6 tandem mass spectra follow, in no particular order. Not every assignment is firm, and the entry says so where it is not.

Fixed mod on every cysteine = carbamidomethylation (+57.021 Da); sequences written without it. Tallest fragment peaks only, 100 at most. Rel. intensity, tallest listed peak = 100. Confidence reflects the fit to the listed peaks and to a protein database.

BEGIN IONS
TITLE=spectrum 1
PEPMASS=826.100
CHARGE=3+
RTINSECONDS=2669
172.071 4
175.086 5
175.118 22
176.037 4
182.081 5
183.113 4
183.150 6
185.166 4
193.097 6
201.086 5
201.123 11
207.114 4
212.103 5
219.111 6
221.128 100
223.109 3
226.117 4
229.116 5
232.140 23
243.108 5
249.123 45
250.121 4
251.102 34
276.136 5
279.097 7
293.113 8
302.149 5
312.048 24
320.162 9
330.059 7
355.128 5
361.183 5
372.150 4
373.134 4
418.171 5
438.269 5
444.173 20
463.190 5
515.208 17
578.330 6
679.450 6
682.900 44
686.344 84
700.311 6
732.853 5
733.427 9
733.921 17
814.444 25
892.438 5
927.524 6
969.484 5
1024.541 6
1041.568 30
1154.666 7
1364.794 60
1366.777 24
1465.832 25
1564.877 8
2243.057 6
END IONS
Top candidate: TFAGYGNAEVTPLLNLKPVEEGR at M+1 - 85%; else TFAGYGN[+0.9840]AEVTPLLNLKPVEEGR - 5%
Chemical formula: C111H175N29O35; Source protein: Survival of motor neuron-related-splicing factor 30 (SMNDC1, O75940); Species: Homo sapiens; Residues whose order the peaks leave open: T1-F2, G4-E9, P12-L13, P18-E20
Ions assigned for the leading candidate:
172.07 int. GN
175.12 y1
183.11 int. VT-H2O
201.09 int. AE
201.12 int. VT
219.11 int. FA
221.13 a2
229.12 int. EV
232.14 y2
243.11 int. GNA
249.12 b2
276.14 int. FAG
302.15 b3-H2O
320.16 b3
361.18 y3
372.15 int. GNAE
438.27 int. PLLN
679.45 int. PLLNLK
682.90 y12^2+
686.34 y6
733.43 y13^2+
733.92 y13^2+ 13C
814.44 y7
927.52 y8
1024.54 y9-NH3
1041.57 y9
1154.67 y10
1364.79 y12
1465.83 y13
1564.88 y14

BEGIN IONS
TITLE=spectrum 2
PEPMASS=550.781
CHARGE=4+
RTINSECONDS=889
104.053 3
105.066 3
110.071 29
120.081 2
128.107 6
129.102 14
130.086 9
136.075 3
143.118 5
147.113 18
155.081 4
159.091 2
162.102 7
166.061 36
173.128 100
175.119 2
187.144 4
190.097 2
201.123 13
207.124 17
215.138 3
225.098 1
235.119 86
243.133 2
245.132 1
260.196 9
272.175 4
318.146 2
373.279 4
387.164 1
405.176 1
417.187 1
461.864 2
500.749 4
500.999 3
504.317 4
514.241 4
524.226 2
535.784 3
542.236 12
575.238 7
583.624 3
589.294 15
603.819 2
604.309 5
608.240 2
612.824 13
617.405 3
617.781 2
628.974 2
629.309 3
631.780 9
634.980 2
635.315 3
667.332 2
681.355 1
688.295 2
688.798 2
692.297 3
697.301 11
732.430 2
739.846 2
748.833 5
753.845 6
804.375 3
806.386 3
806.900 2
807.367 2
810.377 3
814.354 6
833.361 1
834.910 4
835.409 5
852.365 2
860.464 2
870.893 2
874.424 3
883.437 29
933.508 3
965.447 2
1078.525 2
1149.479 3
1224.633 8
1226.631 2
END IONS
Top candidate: SIPHPGYSHPGHSNDLMLIK - 55%; else SIPHPGYSHPGHSNN[+0.9840]LMLIK - 35%
Ions assigned for the leading candidate:
104.05 Imm-M
110.07 Imm-H
129.10 y1-H2O
130.09 y1-NH3
136.08 Imm-Y
147.11 y1
155.08 int. PG
173.13 a2
187.14 y3^2+
201.12 b2
207.12 int. PH-CO
225.10 int. SH
235.12 int. PH
245.13 int. LM
260.20 y2
318.15 int. PGY
373.28 y3
405.18 int. PGYS
500.75 y18^4+
501.00 y18^4+ 13C
504.32 y4
535.78 y9^2+
542.24 int. PGYSH
589.29 y16^3+
603.82 y11-H2O^2+
604.31 y11-NH3^2+
608.24 int. PGHSND
612.82 y11^2+
617.41 y5
634.98 y17^3+
635.32 y17^3+ 13C
667.33 y18^3+
681.36 y12^2+
732.43 y6
834.91 y15^2+
835.41 y15^2+ 13C
874.42 y16-H2O^2+
883.44 y16^2+
933.51 y8
1224.63 y11

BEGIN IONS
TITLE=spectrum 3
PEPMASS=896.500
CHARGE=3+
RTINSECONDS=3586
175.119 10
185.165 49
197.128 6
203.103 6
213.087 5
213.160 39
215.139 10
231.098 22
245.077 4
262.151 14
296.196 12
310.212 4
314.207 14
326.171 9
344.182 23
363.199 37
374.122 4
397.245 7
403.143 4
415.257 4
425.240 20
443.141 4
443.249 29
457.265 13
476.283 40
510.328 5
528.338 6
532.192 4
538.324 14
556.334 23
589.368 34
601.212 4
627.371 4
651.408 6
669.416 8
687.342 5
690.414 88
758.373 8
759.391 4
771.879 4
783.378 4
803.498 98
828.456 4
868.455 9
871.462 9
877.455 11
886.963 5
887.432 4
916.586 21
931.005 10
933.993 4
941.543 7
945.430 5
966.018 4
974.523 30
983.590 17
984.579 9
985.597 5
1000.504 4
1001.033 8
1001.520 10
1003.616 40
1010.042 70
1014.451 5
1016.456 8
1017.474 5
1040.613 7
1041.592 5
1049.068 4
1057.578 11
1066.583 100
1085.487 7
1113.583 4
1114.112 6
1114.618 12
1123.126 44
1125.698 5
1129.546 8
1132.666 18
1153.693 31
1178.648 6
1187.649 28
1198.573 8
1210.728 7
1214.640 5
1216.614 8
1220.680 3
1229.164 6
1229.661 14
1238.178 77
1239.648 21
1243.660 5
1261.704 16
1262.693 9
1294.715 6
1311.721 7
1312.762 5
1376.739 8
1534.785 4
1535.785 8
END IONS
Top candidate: VLTEIIASRTPEELRAIKQVYEE - 90%
Chemical formula: C119H199N31O39; Source protein: Annexin A5 (ANXA5, P08758); Species: Homo sapiens; Residues whose order the peaks leave open: T10-E23
Ions assigned:
185.17 a2
213.16 b2
215.14 int. LT
296.20 b3-H2O
314.21 b3
415.26 a4
425.24 b4-H2O
443.25 b4
538.32 b5-H2O
556.33 b5
651.41 b6-H2O
669.42 b6
931.01 y15^2+
966.02 y16-NH3^2+
974.52 y16^2+
983.59 b9
1001.03 y17-H2O^2+
1001.52 y17-NH3^2+
1010.04 y17^2+
1057.58 y18-H2O^2+
1066.58 y18^2+
1114.11 y19-H2O^2+
1114.62 y19-NH3^2+
1123.13 y19^2+
1178.65 y20-H2O^2+
1187.65 y20^2+
1229.16 y21-H2O^2+
1229.66 y21-NH3^2+
1238.18 y21^2+
1261.70 b22-H2O^2+
1294.72 y22^2+

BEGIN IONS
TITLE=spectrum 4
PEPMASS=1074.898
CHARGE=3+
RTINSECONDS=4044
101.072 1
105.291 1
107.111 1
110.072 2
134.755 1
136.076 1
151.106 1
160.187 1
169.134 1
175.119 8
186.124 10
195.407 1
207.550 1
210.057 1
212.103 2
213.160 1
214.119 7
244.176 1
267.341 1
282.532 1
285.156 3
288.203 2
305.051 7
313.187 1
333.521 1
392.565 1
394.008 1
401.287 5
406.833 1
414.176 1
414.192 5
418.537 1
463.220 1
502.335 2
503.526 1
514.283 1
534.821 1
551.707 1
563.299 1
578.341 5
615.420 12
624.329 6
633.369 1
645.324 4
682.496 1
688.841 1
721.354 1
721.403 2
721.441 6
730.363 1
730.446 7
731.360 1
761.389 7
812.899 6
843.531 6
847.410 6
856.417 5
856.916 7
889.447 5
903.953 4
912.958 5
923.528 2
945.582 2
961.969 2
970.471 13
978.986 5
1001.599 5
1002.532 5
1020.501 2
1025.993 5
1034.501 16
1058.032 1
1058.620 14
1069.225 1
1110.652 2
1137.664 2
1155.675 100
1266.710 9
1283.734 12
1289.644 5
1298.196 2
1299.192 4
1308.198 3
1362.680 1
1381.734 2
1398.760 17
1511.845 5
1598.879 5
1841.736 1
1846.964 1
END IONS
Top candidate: PCRPLHQLATDSTFSLDQPGGTLDLTLIR - 99%
Chemical formula: C140H228N40O45S; Source protein: Transcription intermediary factor 1-beta (TRIM28, Q13263); Species: Homo sapiens; Residues whose order the peaks leave open: P1-R3, P4-L5, A9-D11, T13-F14, G21-T22
Ions assigned:
101.07 Imm-Q
110.07 Imm-H
175.12 y1
212.10 int. PGG
288.20 y2
313.19 int. QLA
401.29 y3
414.19 b3
463.22 int. FSLD
502.34 y4
578.34 y11^2+
615.42 y5
624.33 b5
633.37 y12-H2O^2+
645.32 b11^2+
688.84 b12^2+
730.36 b13-H2O^2+
730.45 y6
761.39 b6
812.90 b14^2+
843.53 y7
847.41 b15-H2O^2+
856.42 b15^2+
856.92 b15^2+ 13C
889.45 b7
903.95 b16-H2O^2+
912.96 b16^2+
970.47 b17^2+
1001.60 y9
1002.53 b8
1025.99 b18-NH3^2+
1034.50 b18^2+
1058.62 y10
1069.23 parent-NH3^3+
1137.66 y11-H2O
1155.68 y11
1266.71 y12-NH3
1283.73 y12
1289.64 b11
1381.73 y13-NH3
1398.76 y13
1511.85 y14
1598.88 y15

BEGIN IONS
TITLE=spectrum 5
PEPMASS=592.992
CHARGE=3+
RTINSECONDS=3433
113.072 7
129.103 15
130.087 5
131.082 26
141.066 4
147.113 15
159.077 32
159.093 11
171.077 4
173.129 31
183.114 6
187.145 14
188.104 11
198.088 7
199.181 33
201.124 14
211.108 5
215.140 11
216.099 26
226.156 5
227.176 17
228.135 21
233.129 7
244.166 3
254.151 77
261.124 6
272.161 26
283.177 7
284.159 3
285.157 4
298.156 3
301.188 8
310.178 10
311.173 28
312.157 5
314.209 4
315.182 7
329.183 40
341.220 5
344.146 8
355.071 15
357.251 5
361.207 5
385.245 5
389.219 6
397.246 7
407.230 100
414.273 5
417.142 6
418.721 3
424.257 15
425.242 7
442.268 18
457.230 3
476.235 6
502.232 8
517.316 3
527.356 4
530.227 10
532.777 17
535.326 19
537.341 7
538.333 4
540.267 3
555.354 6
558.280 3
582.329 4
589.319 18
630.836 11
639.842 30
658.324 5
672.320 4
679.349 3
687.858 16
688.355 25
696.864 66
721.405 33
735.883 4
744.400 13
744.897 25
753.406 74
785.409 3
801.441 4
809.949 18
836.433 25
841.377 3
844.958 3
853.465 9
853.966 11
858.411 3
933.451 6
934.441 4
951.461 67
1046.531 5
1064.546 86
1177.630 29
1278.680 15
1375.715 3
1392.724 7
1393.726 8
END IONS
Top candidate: ASILNTLLDDWKPYK - 99%
Chemical formula: C83H129N19O24; Source protein: NADPH oxidase 4 (NOX4, Q9NPH5); Species: Homo sapiens; Residues whose order the peaks leave open: none
Ions assigned:
129.10 y1-H2O
130.09 y1-NH3
131.08 a2
141.07 b2-H2O
147.11 y1
159.08 b2
159.09 Imm-W
173.13 int. SI-CO
183.11 int. SI-H2O
187.15 int. TL-CO
188.10 int. NT-CO
198.09 int. NT-H2O
199.18 int. IL-CO
201.12 int. SI
215.14 int. TL
216.10 int. NT
226.16 int. KP
227.18 int. IL
228.14 int. LN
233.13 int. PY-CO
244.17 a3
254.15 b3-H2O
261.12 int. PY
272.16 b3
310.18 y2
311.17 int. LNT-H2O
314.21 int. SIL
315.18 int. WK
329.18 int. LNT
341.22 int. ILN
344.15 int. LDD
357.25 a4
361.21 y5^2+
385.25 b4
389.22 y3-H2O
407.23 y3
417.14 int. DDW
418.72 y6^2+
442.27 int. ILNT
457.23 int. LLDD
476.24 y7^2+
517.32 y4-H2O
530.23 int. LDDW
532.78 y8^2+
535.33 y4
582.33 b6-H2O
589.32 y9^2+
630.84 y10-H2O^2+
639.84 y10^2+
687.86 y11-H2O^2+
688.36 y11-NH3^2+
696.86 y11^2+
721.41 y5
744.40 y12-H2O^2+
744.90 y12-NH3^2+
753.41 y12^2+
801.44 y13-NH3^2+
809.95 y13^2+
836.43 y6
844.96 y14-NH3^2+
853.47 y14^2+
853.97 y14^2+ 13C
933.45 y7-H2O
934.44 y7-NH3
951.46 y7
1046.53 y8-H2O
1064.55 y8
1177.63 y9
1278.68 y10
1392.72 y11
1393.73 y11 13C

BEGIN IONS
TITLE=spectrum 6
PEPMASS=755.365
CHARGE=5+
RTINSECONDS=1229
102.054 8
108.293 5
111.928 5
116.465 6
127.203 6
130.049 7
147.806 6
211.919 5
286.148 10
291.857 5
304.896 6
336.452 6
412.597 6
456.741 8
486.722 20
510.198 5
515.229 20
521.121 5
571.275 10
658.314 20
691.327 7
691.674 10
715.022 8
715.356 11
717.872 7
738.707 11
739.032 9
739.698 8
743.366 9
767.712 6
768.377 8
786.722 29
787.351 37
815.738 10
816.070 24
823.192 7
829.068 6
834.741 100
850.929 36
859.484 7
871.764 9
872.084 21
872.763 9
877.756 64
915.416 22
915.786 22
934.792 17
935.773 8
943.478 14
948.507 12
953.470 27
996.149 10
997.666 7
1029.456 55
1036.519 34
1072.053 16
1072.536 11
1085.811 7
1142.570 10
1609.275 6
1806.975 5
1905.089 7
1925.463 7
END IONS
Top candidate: REPTSSEQGGLEGSGSAAGEGKPALSEEERQEQTKR - 90%
Chemical formula: C151H250N50O63; Source protein: UBX domain-containing protein 1 (UBXN1, Q04323); Species: Homo sapiens; Residues whose order the peaks leave open: R1-E2, P3-S5, G19-E20, G21-K22, P23-R36
Ions assigned:
102.05 Imm-E
286.15 b2
486.72 b9^2+
515.23 b10^2+
571.28 b5
658.31 b6
715.02 y19^3+
715.36 y19^3+ 13C
738.71 y20^3+
767.71 y21^3+
786.72 y22^3+
787.35 b7
815.74 y23^3+
816.07 y23^3+ 13C
834.74 y24^3+
850.93 y14^2+
877.76 y25^3+
915.42 b8
943.48 y16^2+
953.47 y28^3+
996.15 y29^3+
1029.46 b10
1036.52 y18^2+
1072.05 y19^2+
1142.57 y21-NH3^2+

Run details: This one is from Homo sapiens. For these spectra the fragmentation method was HCD.